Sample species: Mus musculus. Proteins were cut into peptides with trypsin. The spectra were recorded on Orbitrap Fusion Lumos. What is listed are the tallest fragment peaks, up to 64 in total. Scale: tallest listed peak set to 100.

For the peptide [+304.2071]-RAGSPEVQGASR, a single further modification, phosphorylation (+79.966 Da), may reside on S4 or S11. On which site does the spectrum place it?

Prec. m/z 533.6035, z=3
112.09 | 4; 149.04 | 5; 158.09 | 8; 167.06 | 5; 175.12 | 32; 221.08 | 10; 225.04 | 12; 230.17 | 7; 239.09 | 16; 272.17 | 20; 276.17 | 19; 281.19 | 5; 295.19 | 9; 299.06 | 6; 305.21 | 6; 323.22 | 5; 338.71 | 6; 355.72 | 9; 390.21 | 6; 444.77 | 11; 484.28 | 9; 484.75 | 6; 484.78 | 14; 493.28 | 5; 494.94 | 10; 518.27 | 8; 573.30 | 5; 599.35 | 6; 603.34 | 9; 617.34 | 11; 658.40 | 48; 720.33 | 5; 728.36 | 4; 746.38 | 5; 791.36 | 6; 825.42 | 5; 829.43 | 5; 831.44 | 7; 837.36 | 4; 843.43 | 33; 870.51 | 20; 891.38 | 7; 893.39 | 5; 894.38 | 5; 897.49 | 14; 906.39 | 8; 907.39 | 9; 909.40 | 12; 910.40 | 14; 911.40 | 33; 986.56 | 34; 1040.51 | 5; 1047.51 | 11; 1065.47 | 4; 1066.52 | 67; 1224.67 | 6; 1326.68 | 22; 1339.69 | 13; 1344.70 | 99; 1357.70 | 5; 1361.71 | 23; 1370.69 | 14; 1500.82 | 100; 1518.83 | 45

y5 at 518.27, y6 at 617.34 and y8 at 843.43 can be matched with the modification on S4, but not with it on S11. The modification resides on S4; written in full, [+304.2071]-RAGS[+79.9663]PEVQGASR.

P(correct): 0.99
Interpreted peaks:
175.12 → y1
390.21 → y4
518.27 → y5
617.34 → y6
746.38 → y7
843.43 → y8
295.19 → b3++
158.09 → y1-NH3
728.36 → y7-H2O
825.42 → y8-H2O
1040.51 → y11-H3PO4
658.40 → b4-H3PO4
112.09 → Imm-R-NH3
305.21 → whole tag